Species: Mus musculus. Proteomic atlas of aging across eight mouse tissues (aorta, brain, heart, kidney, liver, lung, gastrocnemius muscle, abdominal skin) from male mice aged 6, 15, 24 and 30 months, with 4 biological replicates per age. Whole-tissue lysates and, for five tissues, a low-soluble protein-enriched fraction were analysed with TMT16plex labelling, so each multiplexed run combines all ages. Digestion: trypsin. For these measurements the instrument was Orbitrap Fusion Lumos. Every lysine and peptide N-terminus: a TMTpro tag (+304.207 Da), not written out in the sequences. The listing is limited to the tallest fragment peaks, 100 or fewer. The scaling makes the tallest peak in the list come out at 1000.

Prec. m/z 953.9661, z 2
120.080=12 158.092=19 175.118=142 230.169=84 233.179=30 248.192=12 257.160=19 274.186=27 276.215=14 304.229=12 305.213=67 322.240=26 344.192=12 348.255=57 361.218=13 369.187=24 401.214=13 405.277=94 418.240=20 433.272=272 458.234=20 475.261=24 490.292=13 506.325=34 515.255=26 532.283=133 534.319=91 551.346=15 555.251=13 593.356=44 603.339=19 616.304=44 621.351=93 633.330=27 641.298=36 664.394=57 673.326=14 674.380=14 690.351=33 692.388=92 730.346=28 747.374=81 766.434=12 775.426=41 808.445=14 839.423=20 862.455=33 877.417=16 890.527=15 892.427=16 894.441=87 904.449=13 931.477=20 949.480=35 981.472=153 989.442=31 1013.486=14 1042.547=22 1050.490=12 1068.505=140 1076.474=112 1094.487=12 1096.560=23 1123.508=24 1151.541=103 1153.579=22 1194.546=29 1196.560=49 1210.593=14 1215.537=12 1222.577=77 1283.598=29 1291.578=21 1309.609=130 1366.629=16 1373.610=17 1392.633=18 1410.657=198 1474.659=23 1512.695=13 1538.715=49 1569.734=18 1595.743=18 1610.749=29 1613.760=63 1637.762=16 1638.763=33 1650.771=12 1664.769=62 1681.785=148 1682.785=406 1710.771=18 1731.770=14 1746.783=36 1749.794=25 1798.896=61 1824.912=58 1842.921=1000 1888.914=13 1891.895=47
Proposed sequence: QTSAM[Oxidation]SSFGGTGGGSVR, high, 99%
Mods: oxidation on M5
Molecular formula: C71[13C]7H128N22[15N]2O29S
Calculated mass: 1905.9175 Da
Backbone bonds with an ion: 16 of 16
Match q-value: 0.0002
Measured neutral mass: 1905.918 Da
Peak identities: 433.272: b1 | 1410.657: y16-64 | 981.472: y11 | 175.118: y1 | 1068.505: y12 | 532.283: y6 | 1309.609: y15-64 | 1151.541: y13-64 | 405.277: a1 | 621.351: b3 | 692.388: b4 | 534.319: b2 | 894.441: y10 | 747.374: y9 | 1222.577: y14-64 | 305.213: cleaved tag | 664.394: a4 | 616.304: y7-17 | 593.356: a3 | 775.426: b5-64 | 506.325: a2 | 690.351: y8 | 862.455: b6-64 | 730.346: y9-17 | 274.186: y2 | 633.330: y7 | 515.255: y6-17 | 475.261: y5 | 1474.659: y16 | 1096.560: b8-64 | 1153.579: b9-64 | 418.240: y4 | 839.423: b5 | 458.234: y5-17 | 603.339: b3-18 | 158.092: y1-17 | 257.160: y2-17 | 1569.734: b15-64 | 1373.610: y15 | 877.417: y10-17 | 674.380: b4-18 | 1013.486: b7 | 673.326: y8-17 | 1210.593: b10-64 | 401.214: y4-17 | 361.218: y3 | 344.192: y3-17 | 1050.490: y12-18 | 1215.537: y13 | 120.080: immonium F